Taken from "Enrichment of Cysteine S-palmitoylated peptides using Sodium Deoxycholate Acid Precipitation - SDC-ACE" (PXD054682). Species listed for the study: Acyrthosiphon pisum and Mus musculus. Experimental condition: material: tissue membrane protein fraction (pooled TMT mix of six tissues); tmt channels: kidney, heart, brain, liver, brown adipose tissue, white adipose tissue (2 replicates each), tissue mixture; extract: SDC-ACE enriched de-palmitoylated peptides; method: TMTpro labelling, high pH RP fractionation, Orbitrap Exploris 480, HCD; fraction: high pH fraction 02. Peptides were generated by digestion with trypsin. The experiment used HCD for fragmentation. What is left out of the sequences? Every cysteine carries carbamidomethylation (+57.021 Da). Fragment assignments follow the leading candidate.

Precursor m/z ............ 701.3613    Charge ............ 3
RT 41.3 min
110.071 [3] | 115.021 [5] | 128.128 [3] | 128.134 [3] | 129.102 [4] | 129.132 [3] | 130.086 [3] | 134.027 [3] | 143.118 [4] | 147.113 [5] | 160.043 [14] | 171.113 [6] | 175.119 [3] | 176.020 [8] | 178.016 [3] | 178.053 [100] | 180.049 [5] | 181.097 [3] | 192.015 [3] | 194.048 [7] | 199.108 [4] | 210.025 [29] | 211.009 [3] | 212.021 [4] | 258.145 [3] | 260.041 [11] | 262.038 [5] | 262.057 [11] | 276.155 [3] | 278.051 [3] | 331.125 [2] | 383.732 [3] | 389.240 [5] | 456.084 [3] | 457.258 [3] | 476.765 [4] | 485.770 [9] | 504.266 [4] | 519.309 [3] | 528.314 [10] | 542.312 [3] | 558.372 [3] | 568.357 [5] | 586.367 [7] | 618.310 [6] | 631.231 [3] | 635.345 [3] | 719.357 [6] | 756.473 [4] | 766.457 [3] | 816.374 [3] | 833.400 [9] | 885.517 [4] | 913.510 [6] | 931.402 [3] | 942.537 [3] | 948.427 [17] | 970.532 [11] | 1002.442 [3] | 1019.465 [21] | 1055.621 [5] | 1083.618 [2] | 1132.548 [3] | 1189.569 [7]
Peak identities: 1019.465 is y9; 948.427 is y8; 970.532 is b9; 485.770 is b9^2; 833.400 is y7; 1189.569 is y11; 586.367 is b5; 913.510 is b8; 719.357 is y6; 618.310 is y5; 147.113 is y1; 1055.621 is a10; 568.357 is b5-H2O; 389.240 is y3; 476.765 is b9-H2O^2; 885.517 is a8; 129.102 is y1-H2O; 504.266 is y4; 258.145 is y2-H2O; 383.732 is b7-H2O^2; 635.345 is b12^2; 276.155 is y2; 1002.442 is y9-NH3; 942.537 is a9; 931.402 is y8-NH3; 558.372 is a5; 457.258 is b8^2; 1132.548 is y10; 766.457 is b7-H2O; 542.312 is b10^2; 130.086 is y1-NH3; 816.374 is y7-NH3; 331.125 is int. DNT; 1083.618 is b10
Possible peptides:
- RLKTSPTEGLADNTNDLEK	confident, 99%
Mods: none; Molecular formula: C87H148N26O34; Calculated monoisotopic mass: 2101.0651 Da; Matched intensity: 40%; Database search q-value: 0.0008; Protein's organism: Mus musculus; Neutral mass: 2101.062 Da; Residues whose order the peaks leave open: R1-S5, P6-E8